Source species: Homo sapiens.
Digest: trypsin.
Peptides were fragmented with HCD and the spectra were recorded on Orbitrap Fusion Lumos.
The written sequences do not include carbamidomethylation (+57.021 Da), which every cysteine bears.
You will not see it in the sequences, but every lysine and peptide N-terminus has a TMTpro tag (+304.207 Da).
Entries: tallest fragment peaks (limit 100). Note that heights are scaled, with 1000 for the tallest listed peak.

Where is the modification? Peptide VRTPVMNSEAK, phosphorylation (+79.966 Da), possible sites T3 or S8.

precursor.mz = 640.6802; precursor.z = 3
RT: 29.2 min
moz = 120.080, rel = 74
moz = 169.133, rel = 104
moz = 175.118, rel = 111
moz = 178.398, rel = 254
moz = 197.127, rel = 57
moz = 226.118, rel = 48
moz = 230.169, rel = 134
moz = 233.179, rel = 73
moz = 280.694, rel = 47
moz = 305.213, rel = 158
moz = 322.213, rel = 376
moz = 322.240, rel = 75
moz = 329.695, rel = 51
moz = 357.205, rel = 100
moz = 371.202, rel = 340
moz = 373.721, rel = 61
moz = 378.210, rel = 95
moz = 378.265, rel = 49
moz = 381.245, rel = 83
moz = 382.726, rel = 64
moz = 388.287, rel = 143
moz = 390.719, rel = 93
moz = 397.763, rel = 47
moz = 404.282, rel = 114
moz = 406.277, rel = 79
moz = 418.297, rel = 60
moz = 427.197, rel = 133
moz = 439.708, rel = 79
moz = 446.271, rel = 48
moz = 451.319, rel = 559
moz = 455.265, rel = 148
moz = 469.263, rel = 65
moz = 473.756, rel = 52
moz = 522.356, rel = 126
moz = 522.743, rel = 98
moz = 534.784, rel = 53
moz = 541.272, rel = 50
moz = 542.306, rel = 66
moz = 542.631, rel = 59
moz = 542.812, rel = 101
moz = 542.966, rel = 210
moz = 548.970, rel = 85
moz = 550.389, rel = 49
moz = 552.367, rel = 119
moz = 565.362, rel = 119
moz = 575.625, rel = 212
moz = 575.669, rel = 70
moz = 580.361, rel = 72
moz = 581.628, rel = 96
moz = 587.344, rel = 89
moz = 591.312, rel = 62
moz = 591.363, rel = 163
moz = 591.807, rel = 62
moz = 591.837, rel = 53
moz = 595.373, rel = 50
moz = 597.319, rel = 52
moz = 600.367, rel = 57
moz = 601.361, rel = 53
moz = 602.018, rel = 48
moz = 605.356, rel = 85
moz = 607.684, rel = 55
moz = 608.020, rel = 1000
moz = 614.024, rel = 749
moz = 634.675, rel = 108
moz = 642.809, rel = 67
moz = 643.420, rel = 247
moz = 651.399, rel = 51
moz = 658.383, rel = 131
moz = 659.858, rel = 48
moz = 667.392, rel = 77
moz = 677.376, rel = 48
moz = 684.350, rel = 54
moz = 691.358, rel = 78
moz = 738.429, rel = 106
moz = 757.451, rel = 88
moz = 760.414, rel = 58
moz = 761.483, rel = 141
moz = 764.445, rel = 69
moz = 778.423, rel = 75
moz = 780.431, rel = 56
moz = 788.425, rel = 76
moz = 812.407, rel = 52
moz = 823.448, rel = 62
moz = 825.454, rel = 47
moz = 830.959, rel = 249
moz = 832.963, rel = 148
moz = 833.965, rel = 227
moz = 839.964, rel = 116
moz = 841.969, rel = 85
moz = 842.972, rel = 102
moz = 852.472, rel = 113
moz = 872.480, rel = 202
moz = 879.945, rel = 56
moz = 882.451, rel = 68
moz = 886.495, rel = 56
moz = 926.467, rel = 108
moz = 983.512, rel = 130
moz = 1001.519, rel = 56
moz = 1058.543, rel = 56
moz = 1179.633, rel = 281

site: T3 | peptide: VRT[Phospho]PVMNSEAK. The ions b3++ at 371.202, y6 at 983.512 and y8 at 1179.633 fit T3 and not S8.

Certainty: 0.99
Peak annotations:
280.694: b2++
305.213: intact tag
322.213: b3-H3PO4++
371.202: b3++
404.282: b1
451.319: y1
469.263: b5++
522.356: y2
534.784: b6++
542.812: b7-H3PO4++
591.807: b7++
608.020: precursor-H3PO4+++
634.675: precursor-H2O+++
643.420: b3-H3PO4
651.399: y3
738.429: y4
852.472: y5
983.512: y6
1179.633: y8